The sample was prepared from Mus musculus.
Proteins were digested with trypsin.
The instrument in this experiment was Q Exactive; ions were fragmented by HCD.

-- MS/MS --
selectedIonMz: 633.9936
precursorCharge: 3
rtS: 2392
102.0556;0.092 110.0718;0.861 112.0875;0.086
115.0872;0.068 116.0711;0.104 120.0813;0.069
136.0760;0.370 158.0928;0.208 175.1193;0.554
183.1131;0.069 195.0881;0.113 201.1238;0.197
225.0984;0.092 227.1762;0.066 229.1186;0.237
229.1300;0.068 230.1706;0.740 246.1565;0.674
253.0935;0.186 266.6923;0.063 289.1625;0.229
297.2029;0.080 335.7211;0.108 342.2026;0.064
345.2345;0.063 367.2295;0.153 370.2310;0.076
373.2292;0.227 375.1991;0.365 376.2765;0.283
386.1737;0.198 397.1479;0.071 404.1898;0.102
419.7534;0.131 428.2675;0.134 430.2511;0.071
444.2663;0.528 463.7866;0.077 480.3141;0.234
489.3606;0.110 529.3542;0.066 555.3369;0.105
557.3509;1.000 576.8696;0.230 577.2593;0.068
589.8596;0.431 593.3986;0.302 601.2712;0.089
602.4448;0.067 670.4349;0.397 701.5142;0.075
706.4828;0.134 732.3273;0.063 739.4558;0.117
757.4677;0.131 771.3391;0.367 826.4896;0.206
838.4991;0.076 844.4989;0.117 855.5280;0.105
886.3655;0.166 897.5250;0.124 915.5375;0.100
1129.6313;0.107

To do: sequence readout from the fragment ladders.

Given a precursor m/z of 633.9936 and a charge of 3+, the neutral mass equals 1898.959 Da.

The y-ion series, read from the C-terminus, with a start of 19.018 (water plus a proton):
y1 175.1193: +156.1015 = R
y2 246.1565: +71.0372 = A
y3 375.1991: +129.0426 = E
y5 577.2593: +202.0602 = a gap that could be A + M, or D + S
y7 771.3391: +194.0798 = a gap that could be G + H
y8 886.3655: +115.0264 = D
Difference between MH+ and the last y ion: 1013.60 = a stretch of undetermined residues

We read the b series from the N-terminus, starting from a proton (1.007):
b1 373.2292: +372.2219 = E(+14.02) with the terminal +229.16
b2 444.2663: +71.0371 = A
b3 557.3509: +113.0846 = L/I
b4 670.4349: +113.0840 = L/I
b5 757.4677: +87.0328 = S
b6 844.4989: +87.0312 = S
b7 915.5375: +71.0386 = A
b9 1129.6313: +214.0938 = a gap that could be D + V

b 915.5375 plus y 886.3655 differs from the neutral mass plus two protons by 99.07 = V

Together the steps give [TMT6plex]-E[Methyl]ALLSSAVD[194.0798][202.0602]EAR, with each open stretch written as its mass. Read L as L or I.

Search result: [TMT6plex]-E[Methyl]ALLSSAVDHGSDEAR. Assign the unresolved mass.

The gap of 194.0798 is HG, calculated 194.080.
The gap of 202.0602 is SD, calculated 202.059.
Total: 1898.954 Da calculated, 1898.959 Da from the precursor.

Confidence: probable, 90%
What each peak is: 102.0556 imm. E, 110.0718 imm. H, 112.0875 imm. R-NH3, 158.0928 y1-NH3+, 175.1193 y1+, 183.1131 int LS-H2O, 195.0881 int HG, 201.1238 int LS, 225.0984 int DH-CO, 227.1762 int LL, 229.1300 y2-NH3+, 230.1706 cleaved tag, 246.1565 y2+, 253.0935 int DH, 345.2345 a1+, 373.2292 b1+, 375.1991 y3+, 386.1737 y7++, 397.1479 int DHGS, 444.2663 b2+, 529.3542 a3+, 557.3509 b3+, 577.2593 y5+, 670.4349 b4+, 739.4558 b5-H2O+, 757.4677 b5+, 771.3391 y7+, 826.4896 b6-H2O+, 844.4989 b6+, 886.3655 y8+, 897.5250 b7-H2O+, 915.5375 b7+, 1129.6313 b9+